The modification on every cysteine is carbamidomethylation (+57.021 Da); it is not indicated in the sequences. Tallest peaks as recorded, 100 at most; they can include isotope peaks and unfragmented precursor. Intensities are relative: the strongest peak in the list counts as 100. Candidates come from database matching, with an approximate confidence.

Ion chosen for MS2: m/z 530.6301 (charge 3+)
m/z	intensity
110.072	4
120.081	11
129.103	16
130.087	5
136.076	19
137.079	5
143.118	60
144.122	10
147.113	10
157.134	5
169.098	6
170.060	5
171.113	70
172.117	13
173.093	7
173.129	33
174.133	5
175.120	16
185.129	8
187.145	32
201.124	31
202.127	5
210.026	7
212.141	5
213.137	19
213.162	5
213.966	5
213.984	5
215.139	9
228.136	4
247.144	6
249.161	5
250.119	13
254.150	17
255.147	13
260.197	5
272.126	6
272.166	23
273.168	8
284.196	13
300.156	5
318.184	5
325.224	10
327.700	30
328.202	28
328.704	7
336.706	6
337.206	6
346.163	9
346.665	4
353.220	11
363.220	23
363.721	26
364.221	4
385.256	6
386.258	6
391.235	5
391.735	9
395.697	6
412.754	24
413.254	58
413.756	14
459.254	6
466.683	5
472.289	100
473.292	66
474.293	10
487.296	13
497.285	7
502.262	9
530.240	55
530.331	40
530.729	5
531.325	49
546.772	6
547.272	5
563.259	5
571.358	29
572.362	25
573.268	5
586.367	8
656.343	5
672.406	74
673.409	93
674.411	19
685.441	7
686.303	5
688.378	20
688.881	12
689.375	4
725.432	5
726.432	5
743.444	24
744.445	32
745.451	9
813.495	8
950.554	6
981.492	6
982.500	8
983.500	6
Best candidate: TLPAEQHQVVAVAAR - very likely, 90%
Precursor mass error: -0.0 ppm
Cleavages seen: 7 of 14
Protein's organism: Danio rerio
Measured neutral mass: 1588.868 Da
Labelled peaks: 110.07 -> imm. H; 175.12 -> y1; 187.15 -> a2; 215.14 -> b2; 284.20 -> a3; 459.25 -> y13³⁺; 487.30 -> y5; 586.37 -> y6; 685.44 -> y7; 688.38 -> y13²⁺; 688.88 -> y13²⁺ iso1; 813.50 -> y8; 950.55 -> y9

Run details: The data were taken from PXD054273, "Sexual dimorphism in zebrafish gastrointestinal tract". The sample was obtained from Danio rerio. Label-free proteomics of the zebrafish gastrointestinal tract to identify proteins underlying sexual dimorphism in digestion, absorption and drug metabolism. The sample: material: gastrointestinal tract. Proteolysis was carried out with trypsin. Data were collected with HCD fragmentation on Q Exactive HF.